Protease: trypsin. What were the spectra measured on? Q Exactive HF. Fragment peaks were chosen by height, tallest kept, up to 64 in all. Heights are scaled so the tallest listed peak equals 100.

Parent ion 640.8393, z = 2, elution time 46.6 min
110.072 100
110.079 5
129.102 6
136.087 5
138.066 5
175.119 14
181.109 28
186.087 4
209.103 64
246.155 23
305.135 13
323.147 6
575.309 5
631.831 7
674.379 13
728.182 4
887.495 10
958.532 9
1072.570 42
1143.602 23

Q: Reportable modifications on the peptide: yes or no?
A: Modifications to report: none.

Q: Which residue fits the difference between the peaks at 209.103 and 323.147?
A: Difference 114.044, in line with asparagine (N) (residue mass 114.043).

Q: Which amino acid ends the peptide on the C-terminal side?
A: R (arginine).

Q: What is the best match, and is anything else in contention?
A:
- HANANVVVTEAR 0.99

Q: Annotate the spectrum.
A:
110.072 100 immonium H
110.079 5 ?
129.102 6 ?
136.087 5 ?
138.066 5 ?
175.119 14 y1
181.109 28 a2
186.087 4 internal-AN
209.103 64 b2
246.155 23 y2
305.135 13 b3-H2O
323.147 6 b3
575.309 5 y5
631.831 7 parent-H2O^2
674.379 13 y6
728.182 4 ?
887.495 10 y8
958.532 9 y9
1072.570 42 y10
1143.602 23 y11

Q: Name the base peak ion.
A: You are looking at immonium H at m/z 110.072, which corresponds to the immonium ion of histidine.